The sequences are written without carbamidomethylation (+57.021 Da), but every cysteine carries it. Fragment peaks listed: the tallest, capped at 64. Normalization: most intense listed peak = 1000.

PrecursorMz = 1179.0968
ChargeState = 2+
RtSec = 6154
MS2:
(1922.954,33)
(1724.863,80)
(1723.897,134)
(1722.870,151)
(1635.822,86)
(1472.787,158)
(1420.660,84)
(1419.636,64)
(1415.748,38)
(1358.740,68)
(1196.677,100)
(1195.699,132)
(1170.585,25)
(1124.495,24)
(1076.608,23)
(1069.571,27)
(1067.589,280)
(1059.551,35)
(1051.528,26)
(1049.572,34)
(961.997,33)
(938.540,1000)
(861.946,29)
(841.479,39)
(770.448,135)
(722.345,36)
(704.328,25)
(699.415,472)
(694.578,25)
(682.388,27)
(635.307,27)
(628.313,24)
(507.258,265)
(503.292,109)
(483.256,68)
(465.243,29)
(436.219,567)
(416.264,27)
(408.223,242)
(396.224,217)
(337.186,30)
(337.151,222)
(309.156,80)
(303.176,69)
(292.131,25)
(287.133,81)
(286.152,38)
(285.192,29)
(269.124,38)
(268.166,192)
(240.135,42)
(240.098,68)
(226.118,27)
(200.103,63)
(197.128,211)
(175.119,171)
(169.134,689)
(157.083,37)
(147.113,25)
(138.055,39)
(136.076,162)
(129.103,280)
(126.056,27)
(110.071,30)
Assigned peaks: 175.119 (y(1)); 303.176 (y(2)); 416.264 (y(3)); 503.292 (y(4)); 699.415 (y(6)); 770.448 (y(7)); 841.479 (y(8)); 938.540 (y(9)); 1067.589 (y(10)); 1195.699 (y(11)); 1358.740 (y(12)); 1415.748 (y(13)); 1472.787 (y(14)); 1635.822 (y(15)); 1722.870 (y(16)); 861.946 (y(16)^2+); 1059.551 (y(20)^2+); 240.098 (b(2)); 337.151 (b(3)); 436.219 (b(4)); 507.258 (b(5)); 635.307 (b(6)); 722.345 (b(7)); 1419.636 (b(13)); 286.152 (y(2)-NH3); 682.388 (y(6)-NH3); 1049.572 (y(10)-H2O); 704.328 (b(7)-H2O); 309.156 (a(3)); 408.223 (a(4)); 1170.585 (precursor-NH3^2+); 169.134 (PV-CO internal); 197.128 (PV internal); 200.103 (AQ internal); 226.118 (QP internal); 240.135 (PAA internal); 268.166 (PVA internal); 269.124 (AQS-H2O internal); 287.133 (AQS internal); 337.186 (PAAP internal); 396.224 (QPVA internal); 483.256 (PVAQS internal); 136.076 (imm. Y)
Hits:
1. (pyro)-QQPVAQSYGGYKEPAAPVSIQR [high]
Modified residues: cyclisation to pyroglutamate on the N-terminus
Theoretical neutral mass: 2356.1812 Da
Matched intensity: 85%
Source protein: LIM and SH3 domain protein 1 (LASP1, Q14847)
Protein positions: 176-197
Species: Homo sapiens
Precursor neutral mass: 2356.179 Da
Order taken from the database: Q1-Q2, P17-V18

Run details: The sample under study is from Homo sapiens. The study maps proteome changes in primary human peripheral blood mononuclear cells after inflammatory stimulation and after treatment of activated cells with the glucocorticoid dexamethasone. This dataset holds the nuclear protein fraction of stimulated, dexamethasone-treated cells from three donors, each split into four fractions and measured twice. Sample details: material: peripheral blood mononuclear cells; treatment: inflammatory stimulation plus dexamethasone; extract: nuclear proteins; method: Q Exactive LC-MS/MS. Which fragmentation method? HCD.